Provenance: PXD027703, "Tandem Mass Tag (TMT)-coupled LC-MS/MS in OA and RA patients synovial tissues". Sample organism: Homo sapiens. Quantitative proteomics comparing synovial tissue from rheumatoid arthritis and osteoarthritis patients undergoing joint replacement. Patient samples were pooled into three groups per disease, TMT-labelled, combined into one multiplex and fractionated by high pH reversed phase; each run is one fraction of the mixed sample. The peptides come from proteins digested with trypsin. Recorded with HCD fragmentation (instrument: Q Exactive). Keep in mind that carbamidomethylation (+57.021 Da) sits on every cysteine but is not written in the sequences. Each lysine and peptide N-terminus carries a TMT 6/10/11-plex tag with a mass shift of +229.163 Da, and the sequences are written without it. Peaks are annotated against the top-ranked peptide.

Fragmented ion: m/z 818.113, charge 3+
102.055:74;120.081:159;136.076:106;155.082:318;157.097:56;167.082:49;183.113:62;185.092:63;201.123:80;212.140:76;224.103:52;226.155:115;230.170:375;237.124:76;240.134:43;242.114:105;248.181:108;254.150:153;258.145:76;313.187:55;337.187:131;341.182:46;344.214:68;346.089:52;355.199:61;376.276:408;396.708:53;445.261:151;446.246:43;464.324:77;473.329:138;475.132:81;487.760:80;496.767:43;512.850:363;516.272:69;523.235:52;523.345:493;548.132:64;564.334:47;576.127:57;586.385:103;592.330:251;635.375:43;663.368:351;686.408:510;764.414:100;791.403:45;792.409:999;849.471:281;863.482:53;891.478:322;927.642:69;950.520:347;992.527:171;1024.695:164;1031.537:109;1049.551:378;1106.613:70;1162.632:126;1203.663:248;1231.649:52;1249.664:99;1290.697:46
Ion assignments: [(792.41, "b5"), (686.41, "y3"), (523.35, "y2"), (376.28, "y1"), (1049.55, "b8"), (230.17, "tag ion"), (663.37, "b4"), (950.52, "y5"), (891.48, "b6"), (155.08, "int. PG"), (849.47, "y4"), (592.33, "b3"), (1203.66, "y8"), (992.53, "b7"), (120.08, "Imm-F"), (254.15, "int. PGV"), (445.26, "b2"), (1162.63, "b9"), (1031.54, "b8-18"), (136.08, "Imm-Y"), (242.11, "int. SPG"), (764.41, "a5"), (1249.66, "b10"), (201.12, "int. VT"), (258.15, "int. VTG"), (102.06, "Imm-E"), (1106.61, "y7"), (344.21, "b1"), (185.09, "int. SP"), (183.11, "int. VT-18"), (355.20, "int. GLSP"), (157.10, "int. GV"), (863.48, "a6"), (1231.65, "b10-18"), (224.10, "int. SPG-18"), (167.08, "int. SP-18"), (564.33, "a3"), (341.18, "int. SPGV"), (1290.70, "y9"), (240.13, "int. VTG-18"), (635.38, "a4")]
Candidates, best first:
1. NTFAEVTGLSPGVTYYFK	firm, 99%
Mods: only the fixed ones
Monoisotopic mass: 2451.3092 Da
Intensity explained: 78%
Protein match: Fibronectin (FN1, P02751)
Location: 959-976
Organism: Homo sapiens
Neutral mass: 2451.317 Da